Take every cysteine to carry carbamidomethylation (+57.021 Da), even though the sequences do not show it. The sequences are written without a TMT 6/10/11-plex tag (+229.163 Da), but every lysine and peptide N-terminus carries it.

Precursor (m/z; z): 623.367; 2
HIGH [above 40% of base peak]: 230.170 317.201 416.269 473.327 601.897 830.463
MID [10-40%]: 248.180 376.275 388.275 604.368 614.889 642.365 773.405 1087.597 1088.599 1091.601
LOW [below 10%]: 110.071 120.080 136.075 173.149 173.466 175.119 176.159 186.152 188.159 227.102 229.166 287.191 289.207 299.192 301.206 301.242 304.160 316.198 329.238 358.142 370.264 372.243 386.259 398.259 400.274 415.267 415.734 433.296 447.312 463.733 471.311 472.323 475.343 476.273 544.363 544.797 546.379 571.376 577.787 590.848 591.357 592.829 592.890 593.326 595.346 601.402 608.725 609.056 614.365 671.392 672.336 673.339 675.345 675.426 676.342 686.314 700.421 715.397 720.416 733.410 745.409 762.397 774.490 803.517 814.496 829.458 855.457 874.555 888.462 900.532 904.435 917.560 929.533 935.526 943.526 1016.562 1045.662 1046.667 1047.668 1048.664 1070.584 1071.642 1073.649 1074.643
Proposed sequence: SVPEMPK
Posterior probability: 99%
Theoretical neutral mass: 1244.7204 Da; Share of listed intensity explained: 55%; Bonds covered: 6 of 6; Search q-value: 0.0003; Protein match: Putative ATP-binding cassette (ABC) transporter protein (CTHT_0046530, G0S9N5); Residues: 58-64; Neutral mass: 1244.719 Da; Residues whose order the peaks leave open: none
Explained peaks:
830.463 y5
473.327 y2
416.269 b2
230.170 whole tag
317.201 b1
388.275 a2
773.405 b5
604.368 y3
642.365 b4
376.275 y1
929.533 y6
745.409 a5
614.365 precursor-H2O 2+
733.410 y4
289.207 a1
398.259 b2-H2O
227.102 int. PE
358.142 int. PEM
415.734 y5 2+
715.397 y4-H2O

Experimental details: Species: Thermochaetoides thermophila. Conditions of this sample: strain: CGMCC 3.17990; material: mycelium; medium: CCM medium; time: 3 days growth; temperature: 30, 50 and 55 °C mixed in one TMT set; fraction: 4. Proteolytic enzyme: trypsin. Fragmentation: HCD; instrument: Q Exactive Plus.